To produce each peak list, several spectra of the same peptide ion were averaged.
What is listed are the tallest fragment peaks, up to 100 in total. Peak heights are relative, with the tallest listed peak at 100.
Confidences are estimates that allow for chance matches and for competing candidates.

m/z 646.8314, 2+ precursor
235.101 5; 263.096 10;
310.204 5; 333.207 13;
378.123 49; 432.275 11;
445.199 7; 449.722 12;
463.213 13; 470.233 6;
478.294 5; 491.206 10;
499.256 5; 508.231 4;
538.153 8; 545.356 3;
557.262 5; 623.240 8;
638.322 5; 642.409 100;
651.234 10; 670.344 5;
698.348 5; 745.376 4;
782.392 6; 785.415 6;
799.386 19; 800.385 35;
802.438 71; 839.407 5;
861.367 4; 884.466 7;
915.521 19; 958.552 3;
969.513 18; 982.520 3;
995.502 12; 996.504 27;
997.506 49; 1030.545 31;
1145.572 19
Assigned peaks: 333.207 y3 +SVK, 432.275 y4 +V, 545.356 y5 +L, 642.409 y6 +P, 802.438 y7 +C[Carbamidomethyl], 915.521 y8 +L, 1030.545 y9 +D, 1145.572 y10 +D, 263.096 b2 +FD, 378.123 b3 +D, 491.206 b4 +L, 651.234 b5 +C[Carbamidomethyl], 861.367 b7 +PL, 785.415 y7-NH3, 235.101 a2, 463.213 a4, 623.240 a5, 310.204 PLV internal, 470.233 C[Carbamidomethyl]PLV internal
Proposed sequence: FDDLC[Carbamidomethyl]PLVSVK, very high
Modified residues: carbamidomethylation on C5 | Elemental formula: C58H93N13O18S | Monoisotopic mass: 1291.6482 Da | Share of listed intensity explained: 61% | Bonds covered: 8 of 10 | Order taken from the database: S9-K11

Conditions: The sample was taken from Zea mays. Frag. method: CID.